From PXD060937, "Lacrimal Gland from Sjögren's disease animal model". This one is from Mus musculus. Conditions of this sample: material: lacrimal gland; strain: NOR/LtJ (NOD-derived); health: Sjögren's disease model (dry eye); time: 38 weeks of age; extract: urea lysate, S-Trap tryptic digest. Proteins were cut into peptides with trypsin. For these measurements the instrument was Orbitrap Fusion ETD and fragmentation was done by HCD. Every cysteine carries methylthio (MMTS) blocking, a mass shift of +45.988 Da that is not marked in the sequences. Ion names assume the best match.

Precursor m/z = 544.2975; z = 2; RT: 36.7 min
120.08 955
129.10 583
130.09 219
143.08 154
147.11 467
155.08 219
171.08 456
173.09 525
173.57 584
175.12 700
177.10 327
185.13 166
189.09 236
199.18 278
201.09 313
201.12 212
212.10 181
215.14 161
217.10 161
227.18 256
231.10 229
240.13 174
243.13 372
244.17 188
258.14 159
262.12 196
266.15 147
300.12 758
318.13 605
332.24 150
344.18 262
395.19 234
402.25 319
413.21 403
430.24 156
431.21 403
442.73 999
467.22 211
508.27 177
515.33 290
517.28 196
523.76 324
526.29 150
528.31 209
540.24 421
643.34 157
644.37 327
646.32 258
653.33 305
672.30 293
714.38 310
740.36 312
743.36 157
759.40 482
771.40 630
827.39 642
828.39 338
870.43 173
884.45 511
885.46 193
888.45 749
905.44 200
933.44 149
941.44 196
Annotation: 888.45 -> y(9), 129.10 -> y(1)-H2O, 147.11 -> y(1), 130.09 -> y(1)-NH3, 870.43 -> y(9)-H2O
Suggested sequence: KATAAGQAQNK
Confidence: 0.60
Other contenders: KEERAELGR, probability 0.05
More than one peptide fits the precursor and some of the fragments.
Precursor neutral mass: 1086.580 Da